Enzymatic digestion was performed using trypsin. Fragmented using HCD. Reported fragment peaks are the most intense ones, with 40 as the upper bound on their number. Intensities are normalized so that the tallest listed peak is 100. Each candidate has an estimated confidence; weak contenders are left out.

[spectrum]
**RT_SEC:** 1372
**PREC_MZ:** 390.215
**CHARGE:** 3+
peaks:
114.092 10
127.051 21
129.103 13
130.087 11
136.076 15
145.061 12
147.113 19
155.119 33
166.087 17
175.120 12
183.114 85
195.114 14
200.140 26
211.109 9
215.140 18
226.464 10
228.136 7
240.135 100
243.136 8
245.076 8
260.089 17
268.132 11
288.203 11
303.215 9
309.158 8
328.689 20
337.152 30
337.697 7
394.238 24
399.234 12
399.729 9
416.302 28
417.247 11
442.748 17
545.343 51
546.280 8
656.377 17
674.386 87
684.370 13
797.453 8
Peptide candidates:
  GNIN(-nh3)IEELRK (confidence 65%)
  GN(-nh3)INIEELRK (confidence 10%)
The fragments leave the site open.
Measured neutral mass: 1167.623 Da
Marked peaks, assuming the first:
- 129.103: y(1)-18
- 130.087: y(1)-17
- 147.113: y(1)
- 200.140: y(3)-17^2+
- 268.132: b(3)-17
- 303.215: y(2)
- 328.689: y(5)-18^2+
- 337.697: y(5)^2+
- 394.238: y(6)^2+
- 399.234: int(ELR)
- 416.302: y(3)
- 442.748: y(7)^2+
- 545.343: y(4)
- 656.377: y(5)-18
- 674.386: y(5)